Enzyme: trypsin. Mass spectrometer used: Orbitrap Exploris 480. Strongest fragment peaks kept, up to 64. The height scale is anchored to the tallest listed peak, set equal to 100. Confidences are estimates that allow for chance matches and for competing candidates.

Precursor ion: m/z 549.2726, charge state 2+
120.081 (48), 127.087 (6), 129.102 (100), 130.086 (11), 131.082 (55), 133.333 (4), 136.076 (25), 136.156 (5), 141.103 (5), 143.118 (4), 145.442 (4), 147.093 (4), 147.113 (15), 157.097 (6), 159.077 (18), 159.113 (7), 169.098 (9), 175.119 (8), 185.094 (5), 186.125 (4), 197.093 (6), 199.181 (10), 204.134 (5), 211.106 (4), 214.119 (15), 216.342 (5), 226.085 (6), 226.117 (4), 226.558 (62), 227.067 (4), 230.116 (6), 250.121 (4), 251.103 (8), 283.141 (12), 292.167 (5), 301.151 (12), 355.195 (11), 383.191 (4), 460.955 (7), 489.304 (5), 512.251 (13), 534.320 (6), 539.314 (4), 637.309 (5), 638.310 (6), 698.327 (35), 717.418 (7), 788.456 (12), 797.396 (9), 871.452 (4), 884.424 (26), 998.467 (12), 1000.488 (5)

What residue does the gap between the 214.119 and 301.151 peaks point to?
Difference 87.032, in line with serine (S) (residue mass 87.032).

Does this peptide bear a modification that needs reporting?
None.

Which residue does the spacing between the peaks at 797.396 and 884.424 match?
The gap equals 87.028 and corresponds to serine (S), which has a residue mass of 87.032.

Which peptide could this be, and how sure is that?
VNSVWSSYR (prob. 99%)

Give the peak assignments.
y5	698.327
y7	884.424
immonium Y	136.076
b2	214.119
y4	512.251
b3	301.151
b3-H2O	283.141
y8	998.467
y6	797.396
y1	175.119
b2-NH3	197.093
a2	186.125
b4-NH3	383.191

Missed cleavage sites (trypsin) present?
No site was missed.